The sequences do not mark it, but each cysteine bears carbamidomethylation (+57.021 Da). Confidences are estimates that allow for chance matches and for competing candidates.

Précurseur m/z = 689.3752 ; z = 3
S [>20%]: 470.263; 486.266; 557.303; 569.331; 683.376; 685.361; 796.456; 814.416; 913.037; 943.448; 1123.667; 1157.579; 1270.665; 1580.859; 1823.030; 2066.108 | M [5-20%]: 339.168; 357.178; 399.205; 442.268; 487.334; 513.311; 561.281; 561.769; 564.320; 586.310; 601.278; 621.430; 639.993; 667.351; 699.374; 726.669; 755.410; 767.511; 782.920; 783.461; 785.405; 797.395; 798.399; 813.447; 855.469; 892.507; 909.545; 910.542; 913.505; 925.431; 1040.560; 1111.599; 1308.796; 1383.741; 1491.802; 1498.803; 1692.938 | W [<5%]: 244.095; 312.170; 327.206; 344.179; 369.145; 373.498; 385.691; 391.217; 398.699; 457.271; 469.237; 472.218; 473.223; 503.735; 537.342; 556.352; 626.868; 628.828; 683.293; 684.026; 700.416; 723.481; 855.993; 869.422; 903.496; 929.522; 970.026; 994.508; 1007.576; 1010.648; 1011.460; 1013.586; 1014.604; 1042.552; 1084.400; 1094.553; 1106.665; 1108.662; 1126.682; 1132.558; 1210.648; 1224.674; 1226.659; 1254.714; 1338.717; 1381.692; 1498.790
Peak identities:
486.266 y4
557.303 y5 +A
685.361 y6 +Q
814.416 y7 +E
943.448 y8 +E
472.218 y8^2+
1157.579 y9 +K[hydroxyisobutyryl]
1270.665 y10 +L
1383.741 y11 +L
855.469 y14^2+ +IVN
1823.030 y15 +L
244.095 b2 +DQ
357.178 b3 +L
470.263 b4 +I
569.331 b5 +V
683.376 b6 +N
796.456 b7 +L
909.545 b8 +L
1123.667 b9 +K[hydroxyisobutyryl]
626.868 b10^2+ +E
755.410 b12^2+ +EQ
1580.859 b13 +A
903.496 b15^2+ +PQ
469.237 y4-NH3
398.699 y7-H2O^2+
925.431 y8-H2O
1692.938 y14-NH3
339.168 b3-H2O
892.507 b8-NH3
1106.665 b9-NH3
1491.802 b12-H2O
442.268 a4
2066.108 p
327.206 internal IVN
344.179 internal K[hydroxyisobutyryl]E
473.223 internal K[hydroxyisobutyryl]EE
586.310 internal LK[hydroxyisobutyryl]EE
910.542 b8 isotope
Peptide candidates:
1) DQLIVNLLK[hydroxyisobutyryl]EEQAPQNK - 0.90
Modifications: hydroxyisobutyrylation on K9; Chemical formula: C90H152N24O31; Theoretical neutral mass: 2065.1055 Da; Precursor mass error: -0.9 ppm; Matched intensity: 71%; Protein match: L-lactate dehydrogenase A chain (Ldha, P06151); Taxon: Mus musculus; Residues the ladder does not order: D1-Q2, P14-Q15, N16-K17

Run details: Sample organism: Mus musculus. Sample conditions: material: kidney. The digest was prepared with trypsin. Acquisition was done on timsTOF Pro. Fragment peaks have been charge-reduced to 1+ wherever their charge could be determined.